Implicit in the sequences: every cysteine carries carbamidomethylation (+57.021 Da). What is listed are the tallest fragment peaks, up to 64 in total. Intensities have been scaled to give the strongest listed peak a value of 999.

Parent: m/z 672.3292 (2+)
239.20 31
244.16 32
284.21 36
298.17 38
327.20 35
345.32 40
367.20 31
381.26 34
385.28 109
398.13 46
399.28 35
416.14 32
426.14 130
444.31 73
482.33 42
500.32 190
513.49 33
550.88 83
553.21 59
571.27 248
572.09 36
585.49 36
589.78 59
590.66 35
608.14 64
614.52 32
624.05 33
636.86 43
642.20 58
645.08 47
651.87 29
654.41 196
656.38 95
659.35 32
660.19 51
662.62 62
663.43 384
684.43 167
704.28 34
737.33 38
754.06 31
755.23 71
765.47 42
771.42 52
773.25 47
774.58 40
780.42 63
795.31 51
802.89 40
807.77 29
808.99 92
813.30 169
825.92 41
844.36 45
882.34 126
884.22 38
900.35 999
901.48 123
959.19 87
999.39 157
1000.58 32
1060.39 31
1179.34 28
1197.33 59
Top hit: AGDTVSEIADTHK (confidence 0.99)
Theoretical neutral mass: 1342.6365 Da
Share of listed intensity explained: 69%
Bond coverage: 9 of 12
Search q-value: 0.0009
Protein match: Extracellular transglycosylase, with LysM peptidoglycan binding domain (lp_2847, F9URU9)
Organism: Lactiplantibacillus plantarum
Order not shown by the fragments: A1-D3, H12-K13
Assignments: 284.21 (y2), 385.28 (y3), 571.27 (y5), 684.43 (y6), 813.30 (y7), 900.35 (y8), 999.39 (y9), 550.88 (y10^2), 244.16 (b3), 444.31 (b5), 660.19 (b7), 773.25 (b8), 844.36 (b9), 959.19 (b10), 1060.39 (b11), 367.20 (y3-H2O), 553.21 (y5-H2O), 795.31 (y7-H2O), 882.34 (y8-H2O), 327.20 (b4-H2O), 426.14 (b5-H2O), 642.20 (b7-H2O), 755.23 (b8-H2O), 1179.34 (b12-H2O), 416.14 (a5), 500.32 (y4 or y9^2), 663.43 (parent-H2O^2), 572.09 (y5 M+1), 901.48 (y8 M+1), 1000.58 (y9 M+1)

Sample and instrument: The biological source of the sample is Lactiplantibacillus plantarum WCFS1. The digestion used trypsin. Measured on LTQ Orbitrap (CID). The fragment scans are low resolution (about ±0.5 m/z).